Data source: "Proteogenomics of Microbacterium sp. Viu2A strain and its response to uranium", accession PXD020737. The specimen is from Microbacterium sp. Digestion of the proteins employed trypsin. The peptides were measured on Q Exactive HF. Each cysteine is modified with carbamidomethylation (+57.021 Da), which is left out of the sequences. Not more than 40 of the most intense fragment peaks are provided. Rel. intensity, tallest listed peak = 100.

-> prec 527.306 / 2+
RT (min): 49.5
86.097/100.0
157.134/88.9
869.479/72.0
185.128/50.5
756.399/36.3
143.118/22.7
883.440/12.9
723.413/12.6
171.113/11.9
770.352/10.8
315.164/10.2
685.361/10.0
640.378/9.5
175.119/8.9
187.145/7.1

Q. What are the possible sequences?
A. {"AILADRVPAAG": "high"}

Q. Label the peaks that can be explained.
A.
  86.097 imm(L/I)
  157.134 a2
  869.479 y9
  185.128 b2
  756.399 y8
  315.164 y4
  685.361 y7
  640.378 b6

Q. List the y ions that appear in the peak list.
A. y4, y7, y8 and y9.

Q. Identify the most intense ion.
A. Identity of m/z 86.097: imm(L/I) - the immonium ion of leucine or isoleucine.

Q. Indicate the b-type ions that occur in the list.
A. b2 and b6.